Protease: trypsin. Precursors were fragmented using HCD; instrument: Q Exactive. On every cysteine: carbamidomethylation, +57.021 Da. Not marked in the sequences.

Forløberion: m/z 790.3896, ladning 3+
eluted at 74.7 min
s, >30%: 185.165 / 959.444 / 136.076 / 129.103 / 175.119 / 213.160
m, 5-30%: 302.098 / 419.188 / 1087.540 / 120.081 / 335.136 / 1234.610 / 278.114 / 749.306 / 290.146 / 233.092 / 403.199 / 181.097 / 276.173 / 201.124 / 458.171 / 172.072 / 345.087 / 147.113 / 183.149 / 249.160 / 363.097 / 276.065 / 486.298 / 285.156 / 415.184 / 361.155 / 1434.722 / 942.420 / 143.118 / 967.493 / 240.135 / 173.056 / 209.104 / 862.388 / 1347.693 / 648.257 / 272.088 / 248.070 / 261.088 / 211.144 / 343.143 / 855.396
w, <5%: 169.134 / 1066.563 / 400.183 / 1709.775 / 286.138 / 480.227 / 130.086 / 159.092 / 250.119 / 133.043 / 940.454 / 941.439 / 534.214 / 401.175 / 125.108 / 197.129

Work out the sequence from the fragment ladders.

Precursor m/z 790.3896 at 3+ works out to 2368.147 Da neutral mass.

With water plus a proton (19.018) as the starting point, the y ladder from the C-terminus reads:
y1 175.119: +156.101 = R
y2 290.146: +115.027 = D
y3 419.188: +129.042 = E
y4 534.214: +115.026 = D
y5 648.257: +114.043 = N
y6 749.306: +101.049 = T
y7 862.388: +113.082 = L/I
y8 959.444: +97.056 = P
y9 1087.540: +128.096 = K
y10 1234.610: +147.070 = F
y11 1347.693: +113.083 = L/I
y12 1434.722: +87.029 = S
y14 1709.775: +275.053 = perhaps C(+57.02) + D (order unknown)
Whole peptide (MH+) minus the last y ion: 659.38 = a stretch that the mass alone does not identify

From these steps alone: [659.38][275.053]SLFKPLTNDEDR. L = Leu or Ile.

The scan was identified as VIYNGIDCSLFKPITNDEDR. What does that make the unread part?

659.38: VIYNGI, 659.364 by calculation
275.053: DC(cam), 275.058 by calculation
Its calculated mass is 2368.137 Da, and the precursor gives 2368.147.

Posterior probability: 99%
Peaks accounted for:
| m/z | ion |
|---|---|
| 185.165 | a2 |
| 959.444 | y8 |
| 136.076 | Y immonium |
| 175.119 | y1 |
| 213.160 | b2 |
| 419.188 | y3 |
| 1087.540 | y9 |
| 120.081 | F immonium |
| 335.136 | int YNG |
| 1234.610 | y10 |
| 278.114 | int YN |
| 749.306 | y6 |
| 290.146 | y2 |
| 276.173 | int FK |
| 201.124 | int SL |
| 172.072 | int NG |
| 345.087 | int DCS-H2O |
| 183.149 | int PI-CO |
| 363.097 | int DCS |
| 276.065 | int DC |
| 285.156 | int NGI |
| 361.155 | int CSL |
| 1434.722 | y12 |
| 942.420 | y8-NH3 |
| 862.388 | y7 |
| 1347.693 | y11 |
| 648.257 | y5 |
| 248.070 | int CS |
| 211.144 | int PI |
| 343.143 | int CSL-H2O |
| 855.396 | y14(2+) |
| 400.183 | int NGID |
| 1709.775 | y14 |
| 286.138 | int GID |
| 480.227 | y8(2+) |
| 250.119 | int YN-CO |
| 133.043 | C(cam) immonium |
| 940.454 | y16(2+) |
| 941.439 | y8-H2O |
| 534.214 | y4 |
| 401.175 | y3-H2O |